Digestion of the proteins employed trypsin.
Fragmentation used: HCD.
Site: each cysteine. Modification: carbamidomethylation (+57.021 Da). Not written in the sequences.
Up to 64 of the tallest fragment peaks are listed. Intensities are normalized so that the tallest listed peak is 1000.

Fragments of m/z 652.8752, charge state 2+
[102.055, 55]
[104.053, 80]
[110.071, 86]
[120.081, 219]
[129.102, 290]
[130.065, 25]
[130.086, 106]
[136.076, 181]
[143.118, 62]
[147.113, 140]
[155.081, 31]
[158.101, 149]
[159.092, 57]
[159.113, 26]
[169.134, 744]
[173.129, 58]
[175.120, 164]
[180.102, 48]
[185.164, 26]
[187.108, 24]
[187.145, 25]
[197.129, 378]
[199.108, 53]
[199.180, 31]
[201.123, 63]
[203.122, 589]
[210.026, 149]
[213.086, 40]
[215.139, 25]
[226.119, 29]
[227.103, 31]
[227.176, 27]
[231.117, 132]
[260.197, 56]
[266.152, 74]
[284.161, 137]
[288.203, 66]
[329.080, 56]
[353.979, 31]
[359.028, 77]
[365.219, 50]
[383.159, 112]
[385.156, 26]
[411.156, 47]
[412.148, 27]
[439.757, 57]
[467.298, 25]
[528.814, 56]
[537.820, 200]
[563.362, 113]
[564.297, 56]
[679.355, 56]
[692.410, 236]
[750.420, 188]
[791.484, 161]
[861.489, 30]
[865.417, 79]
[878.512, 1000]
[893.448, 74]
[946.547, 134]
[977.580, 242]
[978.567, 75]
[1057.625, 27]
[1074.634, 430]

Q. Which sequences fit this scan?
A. MVPVSVEFIRK 98%

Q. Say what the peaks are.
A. 102.055 (immonium E), 104.053 (immonium M), 120.081 (immonium F), 129.102 (y1-18), 130.086 (y1-17), 147.113 (y1), 159.113 (int. VS-28), 169.134 (int. VP-28), 187.108 (int. VS), 197.129 (int. VP), 203.122 (a2), 231.117 (b2), 266.152 (int. PVS-18), 284.161 (int. PVS), 439.757 (y7(2+)), 528.814 (y9-18(2+)), 537.820 (y9(2+)), 563.362 (y4), 692.410 (y5), 791.484 (y6), 861.489 (y7-17), 878.512 (y7), 977.580 (y8), 1074.634 (y9)

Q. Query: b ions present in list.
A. b2.